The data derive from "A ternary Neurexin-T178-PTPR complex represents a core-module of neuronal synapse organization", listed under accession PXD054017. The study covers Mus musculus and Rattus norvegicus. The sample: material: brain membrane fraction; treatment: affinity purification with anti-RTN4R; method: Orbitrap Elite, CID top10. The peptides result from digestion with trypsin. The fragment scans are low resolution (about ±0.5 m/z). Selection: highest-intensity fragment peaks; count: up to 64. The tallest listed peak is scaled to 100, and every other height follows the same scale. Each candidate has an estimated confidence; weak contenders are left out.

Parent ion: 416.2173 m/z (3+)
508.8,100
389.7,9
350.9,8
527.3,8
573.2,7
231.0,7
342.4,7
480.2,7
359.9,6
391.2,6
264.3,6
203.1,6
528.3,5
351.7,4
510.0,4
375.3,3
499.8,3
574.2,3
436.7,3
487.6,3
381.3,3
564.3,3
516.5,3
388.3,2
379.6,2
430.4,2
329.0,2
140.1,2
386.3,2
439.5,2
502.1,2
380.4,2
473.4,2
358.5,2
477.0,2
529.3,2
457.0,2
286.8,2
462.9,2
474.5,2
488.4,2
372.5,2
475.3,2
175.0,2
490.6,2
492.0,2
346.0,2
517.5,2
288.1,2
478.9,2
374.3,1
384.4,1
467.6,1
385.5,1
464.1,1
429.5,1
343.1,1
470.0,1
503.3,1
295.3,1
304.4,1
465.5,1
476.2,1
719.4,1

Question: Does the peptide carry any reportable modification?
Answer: No, nothing to report.

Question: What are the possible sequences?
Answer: TEGSAVQAEAKR 99%

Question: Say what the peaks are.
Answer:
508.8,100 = y10++
389.7,9 = unknown
350.9,8 = unknown
527.3,8 = unknown
573.2,7 = y11++
231.0,7 = b2
342.4,7 = unknown
480.2,7 = y9++
359.9,6 = unknown
391.2,6 = unknown
264.3,6 = unknown
203.1,6 = unknown
528.3,5 = unknown
351.7,4 = unknown
510.0,4 = unknown
375.3,3 = b4
499.8,3 = unknown
574.2,3 = unknown
436.7,3 = y8++
487.6,3 = unknown
381.3,3 = unknown
564.3,3 = unknown
516.5,3 = unknown
388.3,2 = unknown
379.6,2 = unknown
430.4,2 = unknown
329.0,2 = unknown
140.1,2 = unknown
386.3,2 = unknown
439.5,2 = unknown
502.1,2 = unknown
380.4,2 = unknown
473.4,2 = unknown
358.5,2 = unknown
477.0,2 = unknown
529.3,2 = unknown
457.0,2 = unknown
286.8,2 = unknown
462.9,2 = unknown
474.5,2 = unknown
488.4,2 = unknown
372.5,2 = unknown
475.3,2 = unknown
175.0,2 = unknown
490.6,2 = unknown
492.0,2 = unknown
346.0,2 = unknown
517.5,2 = unknown
288.1,2 = unknown
478.9,2 = unknown
374.3,1 = unknown
384.4,1 = unknown
467.6,1 = unknown
385.5,1 = unknown
464.1,1 = unknown
429.5,1 = unknown
343.1,1 = unknown
470.0,1 = unknown
503.3,1 = unknown
295.3,1 = unknown
304.4,1 = unknown
465.5,1 = unknown
476.2,1 = unknown
719.4,1 = unknown

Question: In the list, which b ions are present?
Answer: b2 and b4.

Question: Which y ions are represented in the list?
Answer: y8, y9, y10 and y11.